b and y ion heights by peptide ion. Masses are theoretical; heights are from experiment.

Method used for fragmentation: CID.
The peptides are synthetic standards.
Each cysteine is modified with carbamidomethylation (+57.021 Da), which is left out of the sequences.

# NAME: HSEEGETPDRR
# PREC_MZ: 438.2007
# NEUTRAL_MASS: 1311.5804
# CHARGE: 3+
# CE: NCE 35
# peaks
166.114|3950 (y2 2+)
175.119|1739 (y1)
225.098|880 (b2)
242.095|277 (b4 2+)
272.154|826 (y4 2+)
322.677|6747 (y5 2+)
331.220|922 (y2)
354.141|148 (b3)
385.651|485 (b7 2+)
387.199|252 (y6 2+)
415.709|4480 (y7 2+)
446.247|281 (y3)
480.231|1144 (y8 2+)
483.183|1423 (b4)
491.691|382 (b9 2+)
543.300|398 (y4)
544.752|2107 (y9 2+)
569.742|4563 (b10 2+)
588.268|9999 (y10 2+)
644.347|275 (y5)
669.247|2705 (b6)
770.295|355 (b7)
830.411|30 (y7)
867.348|109 (b8)
982.375|1686 (b9)

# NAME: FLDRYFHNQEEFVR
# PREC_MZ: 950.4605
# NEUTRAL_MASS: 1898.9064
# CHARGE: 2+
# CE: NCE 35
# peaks
376.187|149 (b3)
421.256|1152 (y3)
461.225|61 (y7 2+)
490.243|263 (b7 2+)
529.754|84 (y8 2+)
532.288|1067 (b4)
547.264|272 (b8 2+)
550.298|1667 (y4)
603.289|394 (y9 2+)
611.294|637 (b9 2+)
675.815|373 (b10 2+)
679.341|380 (y5)
695.351|497 (b5)
740.336|1283 (b11 2+)
762.871|9999 (y11 2+)
807.400|938 (y6)
813.870|2107 (b12 2+)
820.384|954 (y12 2+)
842.420|837 (b6)
863.405|1199 (b13 2+)
876.926|543 (y13 2+)
921.442|1755 (y7)
979.478|889 (b7)
1058.501|1412 (y8)
1093.521|792 (b8)
1205.570|1047 (y9)
1221.580|244 (b9)
1350.623|1734 (b10)
1368.633|1665 (y10)
1479.665|842 (b11)
1524.734|71 (y11)
1626.734|438 (b12)
1725.802|1302 (b13)

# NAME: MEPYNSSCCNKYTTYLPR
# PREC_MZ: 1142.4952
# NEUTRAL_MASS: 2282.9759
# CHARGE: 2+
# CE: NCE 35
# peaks
358.143|18 (b3)
385.256|171 (y3)
521.206|7 (b4)
548.319|313 (y4)
578.311|6 (y9 2+)
635.249|44 (b5)
649.367|392 (y5)
658.327|14 (y10 2+)
686.260|33 (b11 2+)
722.281|71 (b6)
738.342|71 (y11 2+)
750.414|1076 (y6)
767.792|17 (b12 2+)
781.858|84 (y12 2+)
809.313|243 (b7)
818.315|41 (b13 2+)
825.374|151 (y13 2+)
868.839|117 (b14 2+)
882.396|572 (y14 2+)
913.478|1174 (y7)
950.371|41 (b15 2+)
969.344|60 (b8)
1012.454|9999 (y16 2+)
1041.573|339 (y8)
1055.439|25 (b17 2+)
1129.375|8 (b9)
1155.616|269 (y9)
1243.418|139 (b10)
1315.646|461 (y10)
1371.513|151 (b11)
1475.677|470 (y11)
1534.576|245 (b12)
1562.709|450 (y12)
1635.624|103 (b13)
1649.741|499 (y13)
1736.671|113 (b14)
1763.784|221 (y14)
1899.735|138 (b15)
1926.847|72 (y15)

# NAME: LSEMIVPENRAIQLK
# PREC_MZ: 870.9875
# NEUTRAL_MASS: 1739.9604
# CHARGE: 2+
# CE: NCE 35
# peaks
260.197|79 (y2)
330.166|453 (b3)
388.255|181 (y3)
421.764|37 (y7 2+)
461.206|848 (b4)
486.285|10 (y8 2+)
501.340|105 (y4)
534.812|325 (y9 2+)
572.377|97 (y5)
574.291|603 (b5)
584.346|526 (y10 2+)
585.303|77 (b10 2+)
620.821|44 (b11 2+)
640.888|231 (y11 2+)
673.359|465 (b6)
706.408|925 (y12 2+)
728.478|126 (y6)
741.393|215 (b13 2+)
770.412|29 (b7)
770.929|478 (y13 2+)
797.935|118 (b14 2+)
814.445|335 (y14 2+)
842.521|712 (y7)
899.454|53 (b8)
971.563|168 (y8)
1013.497|11 (b9)
1068.616|9999 (y9)
1167.684|2583 (y10)
1169.598|579 (b10)
1240.635|172 (b11)
1280.769|499 (y11)
1353.719|813 (b12)
1411.809|102 (y12)
1481.778|496 (b13)
1540.852|20 (y13)
1594.862|239 (b14)
1627.884|5 (y14)

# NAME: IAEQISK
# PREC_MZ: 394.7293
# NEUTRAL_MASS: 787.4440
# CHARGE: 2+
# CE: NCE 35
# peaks
147.113|269 (y1)
185.128|3015 (b2)
234.145|721 (y2)
238.147|15 (y4 2+)
302.669|95 (y5 2+)
314.171|301 (b3)
338.187|83 (y6 2+)
347.229|278 (y3)
442.230|280 (b4)
475.287|701 (y4)
555.314|355 (b5)
604.330|9999 (y5)
642.346|291 (b6)
675.367|4572 (y6)

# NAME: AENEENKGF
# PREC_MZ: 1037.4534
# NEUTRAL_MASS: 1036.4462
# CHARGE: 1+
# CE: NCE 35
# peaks
351.203|956 (y3)
444.173|642 (b4)
465.246|1882 (y4)
573.215|1658 (b5)
594.288|1568 (y5)
687.258|3198 (b6)
723.331|295 (y6)
815.353|4111 (b7)
837.374|6201 (y7)
872.374|9999 (b8)
966.416|376 (y8)

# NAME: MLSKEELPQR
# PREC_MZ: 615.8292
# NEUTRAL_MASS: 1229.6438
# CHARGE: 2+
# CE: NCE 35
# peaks
175.119|109 (y1)
245.132|652 (b2)
295.154|33 (b5 2+)
303.178|172 (y2)
332.164|754 (b3)
386.203|40 (y6 2+)
400.230|5810 (y3)
416.218|348 (b7 2+)
450.251|2179 (y7 2+)
460.259|601 (b4)
493.767|9125 (y8 2+)
513.314|4382 (y4)
528.773|216 (b9 2+)
550.309|2103 (y9 2+)
589.301|2041 (b5)
642.357|4917 (y5)
718.344|1850 (b6)
771.400|9999 (y6)
831.428|3283 (b7)
899.495|1681 (y7)
928.481|138 (b8)
986.527|4519 (y8)
1056.539|588 (b9)
1099.611|367 (y9)

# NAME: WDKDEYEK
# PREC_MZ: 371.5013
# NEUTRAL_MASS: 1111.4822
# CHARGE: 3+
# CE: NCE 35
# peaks
147.113|879 (y1)
220.113|345 (y3 2+)
273.121|100 (b4 2+)
276.155|545 (y2)
284.634|68 (y4 2+)
302.114|122 (b2)
337.643|251 (b5 2+)
342.148|365 (y5 2+)
406.195|1236 (y6 2+)
419.174|120 (b6 2+)
430.208|26 (b3)
439.219|1310 (y3)
463.709|9999 (y7 2+)
483.696|690 (b7 2+)
545.235|32 (b4)
568.261|329 (y4)
674.278|23 (b5)
683.288|635 (y5)
811.383|4 (y6)
837.341|46 (b6)

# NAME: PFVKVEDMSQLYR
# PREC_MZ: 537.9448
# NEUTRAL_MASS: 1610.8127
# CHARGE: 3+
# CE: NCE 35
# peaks
175.119|366 (y1)
226.137|41 (y3 2+)
236.650|22 (b4 2+)
245.128|1449 (b2)
286.184|70 (b5 2+)
290.166|161 (y4 2+)
333.682|581 (y5 2+)
338.182|2634 (y2)
344.197|803 (b3)
350.705|221 (b6 2+)
399.202|716 (y6 2+)
408.219|2019 (b7 2+)
451.266|4484 (y3)
456.716|167 (y7 2+)
472.292|414 (b4)
473.739|2700 (b8 2+)
517.255|1434 (b9 2+)
521.237|278 (y8 2+)
570.771|181 (y9 2+)
571.360|388 (b5)
579.325|3379 (y4)
581.284|1957 (b10 2+)
634.819|1466 (y10 2+)
637.826|399 (b11 2+)
666.357|5004 (y5)
684.353|9999 (y11 2+)
700.403|629 (b6)
719.358|226 (b12 2+)
757.887|6996 (y12 2+)
797.397|1510 (y6)
815.430|770 (b7)
912.424|776 (y7)
946.470|901 (b8)
1033.502|302 (b9)
1041.467|219 (y8)
1140.535|419 (y9)
1161.561|196 (b10)
1268.630|23 (y10)
1274.645|27 (b11)

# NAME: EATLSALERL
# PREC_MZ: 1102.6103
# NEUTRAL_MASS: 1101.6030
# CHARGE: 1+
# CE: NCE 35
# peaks
415.219|38 (b4)
417.246|150 (y3)
502.251|64 (b5)
530.330|209 (y4)
573.288|349 (b6)
601.367|550 (y5)
686.372|334 (b7)
688.399|549 (y6)
801.483|811 (y7)
815.415|282 (b8)
902.531|710 (y8)
971.516|9999 (b9)
973.568|8437 (y9)